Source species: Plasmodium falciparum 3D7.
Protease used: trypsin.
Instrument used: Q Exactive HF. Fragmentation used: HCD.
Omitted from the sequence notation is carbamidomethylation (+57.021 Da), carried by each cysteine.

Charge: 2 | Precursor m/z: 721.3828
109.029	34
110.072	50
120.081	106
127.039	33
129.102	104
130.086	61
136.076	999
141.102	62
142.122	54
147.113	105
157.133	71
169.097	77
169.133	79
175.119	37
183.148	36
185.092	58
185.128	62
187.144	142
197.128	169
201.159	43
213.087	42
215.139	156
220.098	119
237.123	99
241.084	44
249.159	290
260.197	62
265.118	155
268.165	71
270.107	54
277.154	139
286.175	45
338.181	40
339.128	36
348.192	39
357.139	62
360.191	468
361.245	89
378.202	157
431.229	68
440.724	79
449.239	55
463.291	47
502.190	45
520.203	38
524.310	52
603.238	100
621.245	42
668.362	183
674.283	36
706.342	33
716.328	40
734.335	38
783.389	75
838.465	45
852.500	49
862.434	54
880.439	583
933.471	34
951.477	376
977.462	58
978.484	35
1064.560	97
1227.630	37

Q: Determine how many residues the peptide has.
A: A total of 13 residues.

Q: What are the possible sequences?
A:
#1 LTYIAPDGSYTLK, probability 0.99

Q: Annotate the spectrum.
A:
147.113,y1
260.197,y2
361.245,y3
524.310,y4
668.362,y6
783.389,y7
880.439,y8
440.724,y8^2
951.477,y9
1064.560,y10
1227.630,y11
215.139,b2
378.202,b3
129.102,y1-H2O
130.086,y1-NH3
862.434,y8-H2O
933.471,y9-H2O
197.128,b2-H2O
360.191,b3-H2O
187.144,a2
141.102,internal AP-CO
157.133,internal IA-CO
169.097,internal AP
185.092,internal PD-CO
185.128,internal IA
213.087,internal PD
237.123,internal TY-CO
249.159,internal YI-CO
265.118,internal TY
270.107,internal PDG
277.154,internal YI
348.192,internal YIA
357.139,internal PDGS
449.239,internal TYIA
520.203,internal PDGSY
136.076,imm(Y)

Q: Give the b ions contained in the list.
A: b2 and b3.

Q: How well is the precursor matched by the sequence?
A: Calc. m/z 721.3823, error +0.7 ppm.

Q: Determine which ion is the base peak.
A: Peak at m/z 136.076, assigned imm(Y): the immonium ion of tyrosine.

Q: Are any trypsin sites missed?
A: Zero missed sites.